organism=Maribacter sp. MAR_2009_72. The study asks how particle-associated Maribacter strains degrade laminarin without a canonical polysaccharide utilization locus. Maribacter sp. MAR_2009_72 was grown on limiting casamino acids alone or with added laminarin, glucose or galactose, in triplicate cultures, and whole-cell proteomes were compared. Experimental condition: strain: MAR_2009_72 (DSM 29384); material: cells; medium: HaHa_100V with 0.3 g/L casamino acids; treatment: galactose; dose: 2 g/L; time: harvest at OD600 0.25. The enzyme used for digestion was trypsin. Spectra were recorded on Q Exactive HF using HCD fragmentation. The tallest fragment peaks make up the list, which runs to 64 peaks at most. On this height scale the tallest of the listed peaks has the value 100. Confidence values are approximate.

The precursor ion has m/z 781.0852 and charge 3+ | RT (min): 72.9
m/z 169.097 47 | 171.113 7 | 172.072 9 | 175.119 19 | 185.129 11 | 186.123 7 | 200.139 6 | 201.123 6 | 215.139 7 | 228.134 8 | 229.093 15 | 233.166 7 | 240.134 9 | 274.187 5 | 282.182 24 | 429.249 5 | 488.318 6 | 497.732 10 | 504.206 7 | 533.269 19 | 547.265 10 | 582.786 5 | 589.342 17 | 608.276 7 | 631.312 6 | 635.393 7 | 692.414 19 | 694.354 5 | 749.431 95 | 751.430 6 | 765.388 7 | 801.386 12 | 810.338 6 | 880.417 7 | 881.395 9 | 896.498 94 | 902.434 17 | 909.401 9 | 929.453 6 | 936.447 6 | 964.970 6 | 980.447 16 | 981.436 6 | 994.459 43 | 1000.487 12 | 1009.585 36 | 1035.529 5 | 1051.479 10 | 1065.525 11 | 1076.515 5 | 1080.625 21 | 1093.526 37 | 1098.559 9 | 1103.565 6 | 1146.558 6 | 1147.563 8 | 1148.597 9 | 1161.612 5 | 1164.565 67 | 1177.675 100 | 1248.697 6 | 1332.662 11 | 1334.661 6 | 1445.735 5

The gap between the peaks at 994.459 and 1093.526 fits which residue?
Measured gap 99.067 versus residue mass 99.068: a match to valine (V).

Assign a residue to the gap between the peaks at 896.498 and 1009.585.
The spacing of 113.087 matches leucine or isoleucine (L/I), whose residue mass is 113.084.

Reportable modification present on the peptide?
No, nothing to report.

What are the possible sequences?
1. LASDVAHADNVAPALFGGFTLVR | 99%

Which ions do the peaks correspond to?
169.10 internal AP, 171.11 internal VA, 175.12 y1, 185.13 b2, 215.14 internal TL, 240.13 internal APA, 274.19 y2, 282.18 internal PAL, 429.25 internal PALF, 488.32 y4, 497.73 b10++, 547.27 b11++, 582.79 b12++, 589.34 y11++, 631.31 b13++, 635.39 y5, 692.41 y6, 694.35 b7, 749.43 y7, 765.39 b8, 880.42 b9, 896.50 y8, 994.46 b10, 1009.59 y9, 1065.53 a11, 1080.63 y10, 1093.53 b11, 1146.56 b12-H2O, 1147.56 b12-H2O iso1, 1164.57 b12, 1177.68 y11, 1248.70 y12, 1332.66 b14, 1445.74 b15

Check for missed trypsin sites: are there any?
None present.

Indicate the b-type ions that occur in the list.
b2, b7, b8, b9, b10, b11, b12, b13, b14 and b15.

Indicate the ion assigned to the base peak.
Peak m/z 1177.675 -> y11: the last 11 residues (PALFGGFTLVR), charge 1+.